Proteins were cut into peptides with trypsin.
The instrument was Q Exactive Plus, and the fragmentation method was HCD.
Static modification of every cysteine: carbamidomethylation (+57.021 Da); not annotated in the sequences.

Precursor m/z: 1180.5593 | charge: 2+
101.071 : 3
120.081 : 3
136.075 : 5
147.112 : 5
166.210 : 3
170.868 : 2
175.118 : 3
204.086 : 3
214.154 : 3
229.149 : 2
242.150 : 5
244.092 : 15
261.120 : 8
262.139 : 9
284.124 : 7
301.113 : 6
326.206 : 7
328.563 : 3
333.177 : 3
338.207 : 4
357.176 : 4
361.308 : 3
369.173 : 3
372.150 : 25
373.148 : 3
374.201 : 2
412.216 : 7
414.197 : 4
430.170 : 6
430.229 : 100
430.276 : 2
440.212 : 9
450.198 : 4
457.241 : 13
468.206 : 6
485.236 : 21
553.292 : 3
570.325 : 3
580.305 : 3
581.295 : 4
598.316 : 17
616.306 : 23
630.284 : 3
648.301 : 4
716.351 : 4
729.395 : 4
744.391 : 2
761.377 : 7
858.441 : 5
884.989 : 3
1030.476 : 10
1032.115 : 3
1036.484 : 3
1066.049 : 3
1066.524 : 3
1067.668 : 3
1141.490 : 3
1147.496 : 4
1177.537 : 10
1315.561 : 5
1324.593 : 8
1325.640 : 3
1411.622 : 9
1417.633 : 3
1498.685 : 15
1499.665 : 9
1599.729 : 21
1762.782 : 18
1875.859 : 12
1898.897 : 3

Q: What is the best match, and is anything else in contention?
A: AGDQILYTSSFFGDELWPADK
Chance of being right: 99%

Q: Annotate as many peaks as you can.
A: 101.071 a2; 120.081 imm F; 136.075 imm Y; 147.112 y1; 214.154 internal QI-CO; 242.150 internal QI; 244.092 b3; 262.139 y2; 284.124 internal PAD; 301.113 internal GDQ; 333.177 y3; 357.176 internal DQI; 372.150 b4; 412.216 y4-H2O; 414.197 internal GDQI; 430.229 y4; 457.241 a5; 468.206 b5-NH3; 485.236 b5; 570.325 a6; 580.305 b6-H2O; 581.295 b6-NH3; 598.316 b6; 616.306 y5; 729.395 y6; 761.377 b7; 858.441 y7; 1030.476 y9; 1036.484 b10; 1177.537 y10; 1498.685 y13; 1599.729 y14; 1762.782 y15; 1875.859 y16

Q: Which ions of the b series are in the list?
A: b3, b4, b5, b6, b7 and b10.

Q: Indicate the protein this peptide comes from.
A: Rubredoxin-like domain-containing protein (AXG93_1793s1390, A0A176WIP9), residues 115 to 135.

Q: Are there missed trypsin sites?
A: None were missed.